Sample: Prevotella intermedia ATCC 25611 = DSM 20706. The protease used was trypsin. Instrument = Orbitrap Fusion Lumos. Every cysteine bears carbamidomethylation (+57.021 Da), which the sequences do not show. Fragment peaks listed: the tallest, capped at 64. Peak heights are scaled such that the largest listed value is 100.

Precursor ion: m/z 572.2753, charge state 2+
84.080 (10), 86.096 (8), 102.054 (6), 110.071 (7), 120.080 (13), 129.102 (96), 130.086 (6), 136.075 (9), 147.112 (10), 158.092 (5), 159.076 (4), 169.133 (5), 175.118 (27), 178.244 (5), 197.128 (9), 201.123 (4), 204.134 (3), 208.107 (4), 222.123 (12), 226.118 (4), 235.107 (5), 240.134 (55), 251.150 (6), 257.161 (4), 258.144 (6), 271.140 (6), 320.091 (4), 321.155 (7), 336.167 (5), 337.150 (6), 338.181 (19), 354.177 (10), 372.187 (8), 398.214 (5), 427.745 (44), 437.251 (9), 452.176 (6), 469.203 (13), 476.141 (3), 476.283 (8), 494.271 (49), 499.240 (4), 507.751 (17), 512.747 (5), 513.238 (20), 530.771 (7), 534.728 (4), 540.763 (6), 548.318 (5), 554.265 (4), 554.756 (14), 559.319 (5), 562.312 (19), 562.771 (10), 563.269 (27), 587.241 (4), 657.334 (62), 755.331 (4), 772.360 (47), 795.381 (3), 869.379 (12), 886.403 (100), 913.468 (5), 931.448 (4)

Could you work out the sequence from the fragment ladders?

Precursor: m/z 572.2753; charge: 2+; neutral mass: 1142.536 Da.

y ions in order from the C-terminus, measured from water plus a proton (19.018):
y1 175.118: +156.100 = R
y2 338.181: +163.063 = Y
y3 437.251: +99.070 = V
y4 494.271: +57.020 = G
y5 657.334: +163.063 = Y
y6 772.360: +115.026 = D
y7 886.403: +114.043 = N
From the last y ion up to MH+: 257.14 = a gap that could be E + K, or R + T

b series, N-terminal end first, starting from the mass of a proton (1.007):
b2 258.144: +257.137 = a gap that could be E + K, or R + T
b3 372.187: +114.043 = N

The steps fix [257.137 Da]NDYGVYR, where a mass stands for residues that they leave open.

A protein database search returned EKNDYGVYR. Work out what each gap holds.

- EK: calculated 257.138, observed 257.137
Its calculated mass is 1142.536 Da, and the precursor gives 1142.536.

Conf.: 0.99
Fragment ions:
886.403,y7
657.334,y5
240.134,b2-H2O
494.271,y4
772.360,y6
175.118,y1
563.269,parent-H2O++
338.181,y2
507.751,y8++
469.203,b4-H2O
869.379,y7-NH3
84.080,imm(K-NH3)
354.177,b3-H2O
437.251,y3
136.075,imm(Y)
372.187,b3
321.155,y2-NH3
102.054,a1
258.144,b2
235.107,b4-H2O++
158.092,y1-NH3
499.240,y8-NH3++
755.331,y6-NH3